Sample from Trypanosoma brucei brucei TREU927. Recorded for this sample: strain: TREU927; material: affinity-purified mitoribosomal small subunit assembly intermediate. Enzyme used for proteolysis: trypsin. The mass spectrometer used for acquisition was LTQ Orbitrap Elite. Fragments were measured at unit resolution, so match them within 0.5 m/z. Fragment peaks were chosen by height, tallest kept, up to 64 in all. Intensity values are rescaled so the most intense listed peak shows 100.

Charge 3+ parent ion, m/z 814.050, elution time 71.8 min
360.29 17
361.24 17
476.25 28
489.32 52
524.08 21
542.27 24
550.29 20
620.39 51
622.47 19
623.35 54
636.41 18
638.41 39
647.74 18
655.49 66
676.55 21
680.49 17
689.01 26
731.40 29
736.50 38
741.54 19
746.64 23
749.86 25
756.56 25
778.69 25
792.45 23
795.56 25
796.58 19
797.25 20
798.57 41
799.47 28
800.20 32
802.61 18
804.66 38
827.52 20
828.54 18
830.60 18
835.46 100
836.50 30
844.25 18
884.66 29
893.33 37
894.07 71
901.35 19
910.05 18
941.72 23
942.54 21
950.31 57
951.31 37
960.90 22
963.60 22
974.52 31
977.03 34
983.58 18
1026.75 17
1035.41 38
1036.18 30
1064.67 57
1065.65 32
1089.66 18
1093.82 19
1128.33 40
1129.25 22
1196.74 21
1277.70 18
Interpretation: GQWGLITADFGMVTQSQMENAR
Assignment confidence: 99%
Modifications: none | Calculated mass: 2439.1311 Da | Protein match: 50S ribosomal protein L16, putative (Tb07.5F10.790, Q57UM6) | Observed mass: 2439.128 Da | Order not fixed by the main ion series: G1-Q2, G4-L5, S16-Q17, N20-R22
Peak labels: 360.29 -> y3 +NAR; 489.32 -> y4 +E; 620.39 -> y5 +M; 835.46 -> y7 +SQ; 963.60 -> y8 +Q; 1064.67 -> y9 +T; 647.74 -> y11++ +MV; 676.55 -> y12++ +G; 749.86 -> y13++ +F; 893.33 -> y16++ +TAD; 950.31 -> y17++ +I; 1035.41 -> y19++ +GL; 1128.33 -> y20++ +W; 542.27 -> b5; 655.49 -> b6 +I; 756.56 -> b7 +T; 827.52 -> b8 +A; 1089.66 -> b10 +DF; 1277.70 -> b12 +GM; 689.01 -> b13++ +V; 731.40 -> y6-NH3; 884.66 -> y16-H2O++; 638.41 -> b6-NH3; 836.50 -> y7 isotope; 1065.65 -> y9 isotope